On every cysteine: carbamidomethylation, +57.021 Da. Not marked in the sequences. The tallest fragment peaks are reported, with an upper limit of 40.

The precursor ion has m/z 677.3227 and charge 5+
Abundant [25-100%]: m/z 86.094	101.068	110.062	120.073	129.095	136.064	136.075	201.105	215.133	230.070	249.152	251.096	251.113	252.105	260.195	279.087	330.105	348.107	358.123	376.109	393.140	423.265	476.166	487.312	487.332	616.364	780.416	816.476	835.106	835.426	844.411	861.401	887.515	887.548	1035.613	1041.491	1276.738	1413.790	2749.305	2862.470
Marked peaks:
487.332 → y4
616.364 → y5 +E
816.476 → y7 +SL
887.515 → y8 +A
835.106 → y21(3+)
2749.305 → y23 +DM
2862.470 → y24 +I
393.140 → int NDY
86.094 → imm L/I
136.075 → imm Y
Top hit: GANDYIDMFEDTHTLFVHNQFASLEALKR [60%]; alternatively something unlisted [40%]
Precursor neutral mass: 3381.577 Da

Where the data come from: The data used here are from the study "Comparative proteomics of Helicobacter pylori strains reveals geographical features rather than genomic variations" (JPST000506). The sample: organism: Helicobacter pylori. Enzymatic digestion was performed using trypsin.